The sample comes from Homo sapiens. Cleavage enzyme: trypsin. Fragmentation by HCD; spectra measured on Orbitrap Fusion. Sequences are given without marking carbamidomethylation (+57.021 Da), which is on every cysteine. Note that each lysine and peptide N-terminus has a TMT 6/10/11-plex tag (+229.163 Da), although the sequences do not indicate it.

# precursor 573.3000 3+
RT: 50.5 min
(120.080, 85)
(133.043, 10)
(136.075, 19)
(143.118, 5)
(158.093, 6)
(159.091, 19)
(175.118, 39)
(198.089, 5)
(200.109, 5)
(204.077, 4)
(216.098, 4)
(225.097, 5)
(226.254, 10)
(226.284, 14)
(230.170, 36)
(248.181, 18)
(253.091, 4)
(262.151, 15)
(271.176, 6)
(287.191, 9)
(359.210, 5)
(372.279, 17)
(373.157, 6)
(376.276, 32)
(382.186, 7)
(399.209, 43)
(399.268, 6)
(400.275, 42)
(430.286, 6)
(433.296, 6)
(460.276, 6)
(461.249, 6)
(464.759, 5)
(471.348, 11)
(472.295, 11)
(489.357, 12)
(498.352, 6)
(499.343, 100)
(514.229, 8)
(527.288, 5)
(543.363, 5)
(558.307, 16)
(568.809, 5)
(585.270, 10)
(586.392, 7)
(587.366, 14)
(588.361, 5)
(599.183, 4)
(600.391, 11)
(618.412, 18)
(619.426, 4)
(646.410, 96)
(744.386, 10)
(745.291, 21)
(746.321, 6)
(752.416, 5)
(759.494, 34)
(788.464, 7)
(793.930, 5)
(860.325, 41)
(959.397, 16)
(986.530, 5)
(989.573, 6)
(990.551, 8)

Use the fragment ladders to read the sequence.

A neutral mass of 1716.878 Da follows from the precursor at m/z 573.3000 with charge 3+.

y ladder (C-terminus first), start = water + proton (19.018):
y1 175.118: +156.100 = R
y2 262.151: +87.033 = S
y3 399.209: +137.058 = H
y4 514.229: +115.020 = D
y5 585.270: +71.041 = A
y7 860.325: +275.055 = a gap that may be C(+57.02) + D (this step gives no order)
y8 959.397: +99.072 = V
From the end of the y ladder to the whole peptide (MH+): 758.49 = residues left unassigned

The b ladder begins at 1.007 (a proton) and is read from the N-terminus:
b1 287.191: +286.184 = G with the terminal +229.16
b2 400.275: +113.084 = L/I
b3 499.343: +99.068 = V
b4 646.410: +147.067 = F
b5 759.494: +113.084 = L/I

Combined: GLVFLV[275.055]ADHSR. These steps give only the mass of each gap. L stands for leucine or isoleucine, which have the same mass.

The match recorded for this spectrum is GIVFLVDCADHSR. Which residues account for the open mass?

275.055 Da is DC(cam), whose residues add up to 275.058.
Its calculated mass is 1716.882 Da, and the precursor gives 1716.878.

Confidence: 99%
Peak identities: b3 499.34, b4 646.41, imm(F) 120.08, y3 399.21, b2 400.28, y7 860.33, y1 175.12, whole tag 230.17, b5 759.49, a4 618.41, a2 372.28, y8 959.40, y2 262.15, a3 471.35, y5 585.27, imm(C(cam)) 133.04, b1 287.19, y4 514.23, y3-NH3 382.19, y1-NH3 158.09, y6^2 373.16, y3^2 200.11, internal-HS 225.10, internal-DH 253.09